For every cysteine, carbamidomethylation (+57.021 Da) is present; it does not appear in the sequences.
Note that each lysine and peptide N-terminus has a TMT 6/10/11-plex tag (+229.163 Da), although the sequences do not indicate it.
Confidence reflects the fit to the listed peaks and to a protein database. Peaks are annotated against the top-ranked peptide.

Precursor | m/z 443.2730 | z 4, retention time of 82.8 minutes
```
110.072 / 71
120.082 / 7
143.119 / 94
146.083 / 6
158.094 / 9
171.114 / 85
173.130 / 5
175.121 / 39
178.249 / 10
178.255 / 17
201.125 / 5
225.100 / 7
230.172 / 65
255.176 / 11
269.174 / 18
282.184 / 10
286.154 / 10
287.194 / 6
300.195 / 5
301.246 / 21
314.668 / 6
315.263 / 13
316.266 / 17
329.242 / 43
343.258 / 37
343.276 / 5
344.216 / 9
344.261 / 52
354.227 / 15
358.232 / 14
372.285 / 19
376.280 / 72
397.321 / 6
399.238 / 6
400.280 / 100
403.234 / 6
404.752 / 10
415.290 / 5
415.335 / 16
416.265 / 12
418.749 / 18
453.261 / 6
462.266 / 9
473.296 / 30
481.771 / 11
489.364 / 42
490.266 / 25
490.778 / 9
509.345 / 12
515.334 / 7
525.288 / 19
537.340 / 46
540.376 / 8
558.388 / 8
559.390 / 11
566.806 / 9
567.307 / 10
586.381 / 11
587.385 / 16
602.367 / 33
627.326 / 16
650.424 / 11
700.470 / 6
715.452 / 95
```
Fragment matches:
  400.28 b2
  376.28 y1
  110.07 Imm-H
  230.17 whole tag
  537.34 b3
  489.36 y2
  372.29 a2
  525.29 b9-H2O++
  269.17 b3++
  418.75 b6++
  354.23 b5++
  509.35 a3
  481.77 b8-H2O++
  650.42 b4
  490.78 b8++
  462.27 b7++
  287.19 b1
  453.26 b7-H2O++
Candidates:
#1 GLHIGESGSTLLK, high, 99%
Modified residues: only the fixed ones
Calculated monoisotopic mass: 1769.0453 Da
Share of listed intensity explained: 38%
Bonds covered: 10 of 12
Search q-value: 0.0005
Organism: Desulfitobacterium hafniense
Neutral mass: 1769.063 Da
Residues the ladder does not order: S9-L11

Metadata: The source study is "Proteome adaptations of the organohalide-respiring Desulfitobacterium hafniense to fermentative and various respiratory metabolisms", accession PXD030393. Taxonomy: Desulfitobacterium hafniense DCB-2. Sample conditions: strain: DCB-2; material: cells; extract: OFF-Gel peptide fraction; fraction: 09. Cleaved with trypsin. Spectra were acquired by HCD fragmentation; the instrument was Orbitrap Fusion Lumos.